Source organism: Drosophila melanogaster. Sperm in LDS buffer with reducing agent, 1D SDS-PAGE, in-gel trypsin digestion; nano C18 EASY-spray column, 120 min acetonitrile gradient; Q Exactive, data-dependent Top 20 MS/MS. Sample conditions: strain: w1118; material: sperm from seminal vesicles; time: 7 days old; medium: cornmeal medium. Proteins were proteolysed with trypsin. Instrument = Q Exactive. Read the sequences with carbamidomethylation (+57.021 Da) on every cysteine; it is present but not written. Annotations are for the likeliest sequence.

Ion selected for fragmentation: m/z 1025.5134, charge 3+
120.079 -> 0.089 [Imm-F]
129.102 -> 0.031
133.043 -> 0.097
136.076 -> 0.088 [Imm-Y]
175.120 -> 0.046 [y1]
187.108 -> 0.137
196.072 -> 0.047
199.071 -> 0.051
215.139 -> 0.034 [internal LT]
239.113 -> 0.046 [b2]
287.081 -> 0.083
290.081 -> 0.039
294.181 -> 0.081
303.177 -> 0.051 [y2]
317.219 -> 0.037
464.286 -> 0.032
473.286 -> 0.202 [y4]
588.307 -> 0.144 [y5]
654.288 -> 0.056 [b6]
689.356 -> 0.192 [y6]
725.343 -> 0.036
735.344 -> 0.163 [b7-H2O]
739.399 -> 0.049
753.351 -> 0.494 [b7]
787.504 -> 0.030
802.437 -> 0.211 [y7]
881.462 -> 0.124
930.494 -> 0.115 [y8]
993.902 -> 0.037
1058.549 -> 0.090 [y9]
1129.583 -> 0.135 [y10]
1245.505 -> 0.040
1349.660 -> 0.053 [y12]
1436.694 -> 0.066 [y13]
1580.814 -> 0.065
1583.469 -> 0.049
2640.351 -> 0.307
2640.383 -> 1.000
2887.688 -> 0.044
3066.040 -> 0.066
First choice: THTQDAVPLTLGQEFSGYAQQLTN(deam)GLQR
Confidence: 0.99
Other contenders: -
Molecular formula: C133H208N38O46
Calculated monoisotopic mass: 3073.5105 Da
Precursor error: +2.6 ppm
Share of listed intensity explained: 48%
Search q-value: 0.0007
Protein: fumarate hydratase (Fum3, Q9VTI5)
Position in protein: 195-222
Taxon: Drosophila melanogaster